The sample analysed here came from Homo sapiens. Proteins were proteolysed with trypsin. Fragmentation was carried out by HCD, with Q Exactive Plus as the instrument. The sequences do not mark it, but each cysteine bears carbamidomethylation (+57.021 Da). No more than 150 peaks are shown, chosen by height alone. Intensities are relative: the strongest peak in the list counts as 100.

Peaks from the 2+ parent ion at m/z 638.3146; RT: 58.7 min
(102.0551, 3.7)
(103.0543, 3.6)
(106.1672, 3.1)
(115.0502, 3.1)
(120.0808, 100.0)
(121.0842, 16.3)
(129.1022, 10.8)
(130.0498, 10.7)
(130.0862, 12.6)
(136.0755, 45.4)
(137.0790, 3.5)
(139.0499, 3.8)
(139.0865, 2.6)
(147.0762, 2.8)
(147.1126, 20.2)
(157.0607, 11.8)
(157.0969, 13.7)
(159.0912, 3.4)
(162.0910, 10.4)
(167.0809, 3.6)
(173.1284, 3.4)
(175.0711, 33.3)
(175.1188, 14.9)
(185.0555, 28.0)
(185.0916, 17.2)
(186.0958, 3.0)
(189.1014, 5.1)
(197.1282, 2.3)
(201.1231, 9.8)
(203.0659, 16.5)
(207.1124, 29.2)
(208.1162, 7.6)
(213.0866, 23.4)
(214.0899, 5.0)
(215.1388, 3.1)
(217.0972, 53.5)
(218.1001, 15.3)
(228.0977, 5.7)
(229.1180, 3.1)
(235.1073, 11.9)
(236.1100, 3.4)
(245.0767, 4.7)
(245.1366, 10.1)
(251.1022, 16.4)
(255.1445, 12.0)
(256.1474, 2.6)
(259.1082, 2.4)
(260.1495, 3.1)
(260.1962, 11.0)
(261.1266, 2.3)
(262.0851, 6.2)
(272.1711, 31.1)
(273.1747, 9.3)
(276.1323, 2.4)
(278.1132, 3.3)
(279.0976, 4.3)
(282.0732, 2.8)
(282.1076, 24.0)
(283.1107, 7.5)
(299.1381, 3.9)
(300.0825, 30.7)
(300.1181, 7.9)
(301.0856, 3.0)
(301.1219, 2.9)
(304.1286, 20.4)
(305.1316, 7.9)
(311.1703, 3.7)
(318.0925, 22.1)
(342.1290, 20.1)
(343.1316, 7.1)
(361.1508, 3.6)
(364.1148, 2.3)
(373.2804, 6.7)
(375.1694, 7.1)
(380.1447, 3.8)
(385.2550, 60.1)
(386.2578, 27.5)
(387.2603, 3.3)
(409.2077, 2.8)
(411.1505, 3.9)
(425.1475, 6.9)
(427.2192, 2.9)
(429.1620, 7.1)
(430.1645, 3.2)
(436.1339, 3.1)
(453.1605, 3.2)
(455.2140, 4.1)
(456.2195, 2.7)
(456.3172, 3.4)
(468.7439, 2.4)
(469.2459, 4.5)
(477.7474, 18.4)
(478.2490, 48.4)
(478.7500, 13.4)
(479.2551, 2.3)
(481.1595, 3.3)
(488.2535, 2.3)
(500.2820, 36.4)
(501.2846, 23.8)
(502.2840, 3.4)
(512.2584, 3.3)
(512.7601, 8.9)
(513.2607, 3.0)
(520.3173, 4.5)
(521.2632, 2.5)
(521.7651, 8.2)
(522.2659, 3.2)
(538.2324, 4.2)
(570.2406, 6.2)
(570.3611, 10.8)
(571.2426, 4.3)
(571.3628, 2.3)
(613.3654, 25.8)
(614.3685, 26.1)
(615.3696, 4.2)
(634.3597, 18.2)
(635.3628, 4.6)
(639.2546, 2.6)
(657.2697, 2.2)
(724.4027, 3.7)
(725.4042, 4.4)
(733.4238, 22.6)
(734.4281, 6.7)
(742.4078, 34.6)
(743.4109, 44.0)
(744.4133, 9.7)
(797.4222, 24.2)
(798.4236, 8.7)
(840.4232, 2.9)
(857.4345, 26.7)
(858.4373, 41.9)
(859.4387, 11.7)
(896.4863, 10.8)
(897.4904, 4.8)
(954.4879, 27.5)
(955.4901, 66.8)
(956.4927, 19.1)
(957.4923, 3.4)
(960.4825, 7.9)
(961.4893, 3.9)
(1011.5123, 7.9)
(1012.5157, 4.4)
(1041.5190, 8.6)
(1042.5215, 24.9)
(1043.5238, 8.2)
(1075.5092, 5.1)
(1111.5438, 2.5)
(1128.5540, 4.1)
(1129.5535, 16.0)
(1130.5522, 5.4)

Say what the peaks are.
mz,ion
102.0551,immonium E
120.0808,immonium F
121.0842,immonium F 13C
175.1188,y1
207.1124,a2
208.1162,a2 13C
217.0972,b2-18
218.1001,b2-18 13C
235.1073,b2
236.1100,b2 13C
255.1445,y2-17
256.1474,y2-17 13C
272.1711,y2
273.1747,y2 13C
282.1076,internal-SPD-18
283.1107,internal-SPD-18 13C
300.1181,internal-SPD
301.1219,internal-SPD 13C
304.1286,b3-18
305.1316,b3-18 13C
342.1290,internal-PDE
343.1316,internal-PDE 13C
385.2550,y3
386.2578,y3 13C
387.2603,y3 13C2
429.1620,internal-SPDE
430.1645,internal-SPDE 13C
455.2140,internal-PDEI
468.7439,y8-18(2+)
477.7474,y8(2+)
500.2820,y4
501.2846,y4 13C
502.2840,y4 13C2
512.2584,y9-18(2+)
521.2632,y9(2+)
570.2406,internal-PDEID
571.2426,internal-PDEID 13C
613.3654,y5
724.4027,y6-18
742.4078,y6
857.4345,y7
954.4879,y8
1041.5190,y9
1128.5540,y10

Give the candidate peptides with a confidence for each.
FSSPDEIDLPR
Match probability: 0.99

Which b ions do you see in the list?
b2.

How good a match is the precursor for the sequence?
Error +0.3 ppm vs. calculated m/z 638.3144.